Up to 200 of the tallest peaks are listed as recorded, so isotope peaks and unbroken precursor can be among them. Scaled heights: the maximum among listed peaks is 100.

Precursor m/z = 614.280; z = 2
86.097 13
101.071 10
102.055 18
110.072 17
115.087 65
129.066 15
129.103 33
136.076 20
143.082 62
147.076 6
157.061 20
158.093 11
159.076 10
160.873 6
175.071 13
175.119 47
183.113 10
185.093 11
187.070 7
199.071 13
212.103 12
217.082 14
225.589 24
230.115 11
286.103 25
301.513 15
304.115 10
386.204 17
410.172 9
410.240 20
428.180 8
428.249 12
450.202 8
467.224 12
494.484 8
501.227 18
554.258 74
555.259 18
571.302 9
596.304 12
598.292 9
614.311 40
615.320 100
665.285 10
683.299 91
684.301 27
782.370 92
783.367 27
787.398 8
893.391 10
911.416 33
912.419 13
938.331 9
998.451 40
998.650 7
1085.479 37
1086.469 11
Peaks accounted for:
ion	m/z
y1 +R	175.119
y3 +YE	467.224
y4 +S	554.258
y5 +E	683.299
y6 +V	782.370
y7 +E	911.416
y8 +S	998.451
y9 +S	1085.479
b2 +AA	143.082
b3 +S	230.115
y1-NH3	158.093
y3-NH3	450.202
y5-H2O	665.285
y7-H2O	893.391
b3-H2O	212.103
b5-H2O	428.180
a2	115.087
int SS-CO	147.076
int SS-H2O	157.061
int AS	159.076
int SS	175.071
int SE-H2O	199.071
int SE	217.082
int SSE-H2O	286.103
int SSE	304.115
imm E	102.055
imm Y	136.076
y4 isotope	555.259
y5 isotope	684.301
y6 isotope	783.367
y7 isotope	912.419
Matches: {"AASSEVESYER": "secure"}
PTMs: none; Elemental formula: C50H78N14O22; Calculated mass: 1226.5415 Da; Cleavages seen: 8 of 10; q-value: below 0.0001; Protein: histidine kinase (OGH68_26225, A0ABY6IC99); Residues: 569-579; Neutral mass: 1226.545 Da; Order not shown by the fragments: Y9-E10

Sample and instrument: Sample species: Streptomyces peucetius subsp. caesius. Proteolysis was carried out with trypsin. For these measurements the instrument was Q Exactive HF and fragmentation was done by HCD.